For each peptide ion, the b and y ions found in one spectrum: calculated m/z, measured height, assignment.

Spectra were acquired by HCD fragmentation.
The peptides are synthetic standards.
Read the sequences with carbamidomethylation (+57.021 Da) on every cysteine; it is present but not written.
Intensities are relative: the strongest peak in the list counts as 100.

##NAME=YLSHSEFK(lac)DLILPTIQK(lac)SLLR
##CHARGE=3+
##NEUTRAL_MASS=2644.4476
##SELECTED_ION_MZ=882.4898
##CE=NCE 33
peak_mz;Intensity [%];Annotation
175.119;7;y(1)
277.155;2;b(2)
288.203;3;y(2)
401.287;2;y(3)
488.319;5;y(4)
501.246;2;b(4)
532.756;4;b(8)^2
564.343;17;y(9)^2
588.278;2;b(5)
590.269;23;b(9)^2
620.885;4;y(10)^2
646.812;6;b(10)^2
688.435;7;y(5)
717.320;4;b(6)
816.494;14;y(6)
864.389;9;b(7)
929.578;10;y(7)
1030.625;11;y(8)
1064.505;7;b(8)
1123.091;1;b(18)^2
1127.678;100;y(9)
1179.532;38;b(9)
1240.762;18;y(10)
1292.616;30;b(10)
1353.846;4;y(11)
1405.700;14;b(11)
1518.784;4;b(12)
$$$$

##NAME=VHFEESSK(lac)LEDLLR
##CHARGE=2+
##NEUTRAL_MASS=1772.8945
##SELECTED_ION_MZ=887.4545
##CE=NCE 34
peak_mz;Intensity [%];Annotation
175.119;17;y(1)
237.135;100;b(2)
288.203;3;y(2)
384.203;34;b(3)
401.287;24;y(3)
513.246;6;b(4)
516.314;9;y(4)
642.288;3;b(5)
645.357;6;y(5)
729.320;1;b(6)
758.441;11;y(6)
800.399;1;b(13)^2
837.920;26;y(13)^2
958.557;5;y(7)
1016.468;3;b(8)
1045.589;11;y(8)
1129.552;1;b(9)
1132.621;28;y(9)
1258.595;1;b(10)
1261.663;21;y(10)
1390.706;40;y(11)
1537.774;88;y(12)
1674.833;1;y(13)
$$$$

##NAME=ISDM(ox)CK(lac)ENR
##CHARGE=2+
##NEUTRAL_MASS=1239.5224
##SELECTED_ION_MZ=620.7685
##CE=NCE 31
peak_mz;Intensity [%];Annotation
175.119;68;y(1)
201.123;64;b(2)
289.162;100;y(2)
309.664;1;y(4)^2
316.150;39;b(3)
418.204;94;y(3)
463.197;1;y(6)^2
533.713;1;b(8)^2
618.321;93;y(4)
$$$$

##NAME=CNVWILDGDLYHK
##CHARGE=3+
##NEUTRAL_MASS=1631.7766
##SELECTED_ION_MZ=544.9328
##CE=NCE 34
peak_mz;Intensity [%];Annotation
147.113;43;y(1)
275.081;62;b(2)
280.663;4;y(4)^2
284.172;50;y(2)
366.687;7;y(6)^2
374.149;100;b(3)
424.201;5;y(7)^2
447.235;23;y(3)
480.743;6;y(8)^2
560.229;39;b(4)
560.319;17;y(4)
673.313;32;b(5)
675.346;7;y(5)
732.367;42;y(6)
847.394;68;y(7)
960.479;47;y(8)
1073.563;13;y(9)
$$$$

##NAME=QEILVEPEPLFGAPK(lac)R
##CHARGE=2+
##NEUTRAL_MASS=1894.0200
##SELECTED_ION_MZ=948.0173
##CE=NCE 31
peak_mz;Intensity [%];Annotation
175.119;7;y(1)
258.108;41;b(2)
371.193;50;b(3)
375.235;1;y(2)
472.288;19;y(3)
479.279;4;y(8)^2
484.277;21;b(4)
543.325;3;y(4)
543.801;1;y(9)^2
583.345;11;b(5)
592.327;3;y(10)^2
600.346;11;y(5)
712.388;7;b(6)
747.415;7;y(6)
762.925;1;y(13)^2
809.440;1;b(7)
819.467;1;y(14)^2
860.499;1;y(7)
938.483;1;b(8)
957.552;35;y(8)
1086.594;3;y(9)
1183.647;100;y(10)
1295.688;5;b(11)
1312.690;52;y(11)
1411.758;28;y(12)
1423.747;1;b(13)
1524.842;15;y(13)
1637.926;2;y(14)
1766.969;1;y(15)
$$$$